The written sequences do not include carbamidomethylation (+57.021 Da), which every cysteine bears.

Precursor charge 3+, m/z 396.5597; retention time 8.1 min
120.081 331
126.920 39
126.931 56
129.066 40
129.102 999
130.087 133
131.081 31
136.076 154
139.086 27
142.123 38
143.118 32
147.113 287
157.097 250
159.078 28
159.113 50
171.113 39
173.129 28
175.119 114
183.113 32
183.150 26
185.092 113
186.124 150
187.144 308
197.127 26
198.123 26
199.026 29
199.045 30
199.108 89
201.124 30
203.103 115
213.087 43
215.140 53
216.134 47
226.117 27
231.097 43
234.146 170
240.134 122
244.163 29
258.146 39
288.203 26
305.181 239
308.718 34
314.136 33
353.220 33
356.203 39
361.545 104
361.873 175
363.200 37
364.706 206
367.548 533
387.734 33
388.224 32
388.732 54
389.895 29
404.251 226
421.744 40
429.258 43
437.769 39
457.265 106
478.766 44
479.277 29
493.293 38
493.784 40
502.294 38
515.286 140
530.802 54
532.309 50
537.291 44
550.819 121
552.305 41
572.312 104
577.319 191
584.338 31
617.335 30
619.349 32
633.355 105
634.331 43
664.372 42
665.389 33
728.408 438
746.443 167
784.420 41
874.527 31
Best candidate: SPEKLTQVASK
Match confidence: 99%
PTMs: none; Intensity explained: 48%; Backbone bonds with an ion: 10 of 10; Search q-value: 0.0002
Assignments:
y1-H2O: 129.102
y1-NH3: 130.087
y1: 147.113
a2: 157.097
b2: 185.092
y2-H2O: 216.134
y2: 234.146
y5-NH3(2+): 258.146
y3: 305.181
b3: 314.136
y10(3+): 367.548
y4: 404.251
y8-NH3(2+): 429.258
y8(2+): 437.769
y9-H2O(2+): 493.293
y9-NH3(2+): 493.784
y9(2+): 502.294
y5-NH3: 515.286
y5: 532.309
y10(2+): 550.819
y6: 633.355
y7: 746.443
b7: 784.420
y8: 874.527

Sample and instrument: Protease for the digest: trypsin. Peptide fragmentation: HCD.